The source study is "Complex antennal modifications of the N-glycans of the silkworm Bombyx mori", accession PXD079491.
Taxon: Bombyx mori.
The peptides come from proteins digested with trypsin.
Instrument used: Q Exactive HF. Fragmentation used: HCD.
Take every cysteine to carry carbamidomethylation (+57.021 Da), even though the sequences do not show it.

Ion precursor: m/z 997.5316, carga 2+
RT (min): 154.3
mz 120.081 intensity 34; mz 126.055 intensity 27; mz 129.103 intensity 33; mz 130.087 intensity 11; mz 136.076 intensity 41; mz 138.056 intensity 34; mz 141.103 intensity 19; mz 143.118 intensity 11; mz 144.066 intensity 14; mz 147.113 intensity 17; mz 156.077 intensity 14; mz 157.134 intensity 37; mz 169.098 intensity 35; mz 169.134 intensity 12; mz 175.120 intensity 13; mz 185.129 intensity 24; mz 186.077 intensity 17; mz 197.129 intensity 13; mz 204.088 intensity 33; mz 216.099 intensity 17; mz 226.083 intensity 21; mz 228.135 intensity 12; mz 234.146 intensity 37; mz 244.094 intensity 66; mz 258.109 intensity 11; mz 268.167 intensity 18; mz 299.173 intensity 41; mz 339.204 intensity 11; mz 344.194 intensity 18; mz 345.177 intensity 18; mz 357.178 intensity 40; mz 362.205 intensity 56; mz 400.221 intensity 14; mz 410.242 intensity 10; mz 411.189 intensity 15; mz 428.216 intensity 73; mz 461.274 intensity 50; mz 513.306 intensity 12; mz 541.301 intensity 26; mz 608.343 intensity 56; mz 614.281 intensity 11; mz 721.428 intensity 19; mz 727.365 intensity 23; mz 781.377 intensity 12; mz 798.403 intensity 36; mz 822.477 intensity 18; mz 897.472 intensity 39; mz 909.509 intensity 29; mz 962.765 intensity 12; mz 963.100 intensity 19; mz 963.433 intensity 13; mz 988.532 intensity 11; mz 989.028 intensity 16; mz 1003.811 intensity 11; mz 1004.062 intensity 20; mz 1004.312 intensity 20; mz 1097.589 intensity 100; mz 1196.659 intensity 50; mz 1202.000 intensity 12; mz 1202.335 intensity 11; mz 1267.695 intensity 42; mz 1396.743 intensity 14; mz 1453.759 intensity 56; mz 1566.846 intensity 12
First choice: AINELGEAVTSSTLFVQSK
Estimated confidence: 99%
Monoisotopic mass: 1993.0368 Da
Bond coverage: 16 of 18
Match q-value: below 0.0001
Taxon: Bombyx mori
Explained peaks: 147.113 y1 | 234.146 y2 | 362.205 y3 | 461.274 y4 | 608.343 y5 | 721.428 y6 | 822.477 y7 | 909.509 y8 | 1097.589 y10 | 1196.659 y11 | 1267.695 y12 | 1396.743 y13 | 1453.759 y14 | 1566.846 y15 | 185.129 b2 | 299.173 b3 | 428.216 b4 | 541.301 b5 | 727.365 b7 | 798.403 b8 | 897.472 b9 | 129.103 y1-H2O | 130.087 y1-NH3 | 344.194 y3-H2O | 345.177 y3-NH3 | 411.189 b4-NH3 | 781.377 b8-NH3 | 157.134 a2 | 400.221 a4 | 513.306 a5 | 988.532 precursor-H2O++ | 216.099 internal QS | 226.083 internal NE-H2O | 228.135 internal IN | 244.094 internal NE | 258.109 internal GEA | 357.178 internal INE | 120.081 imm(F) | 989.028 precursor-H2O++ isotope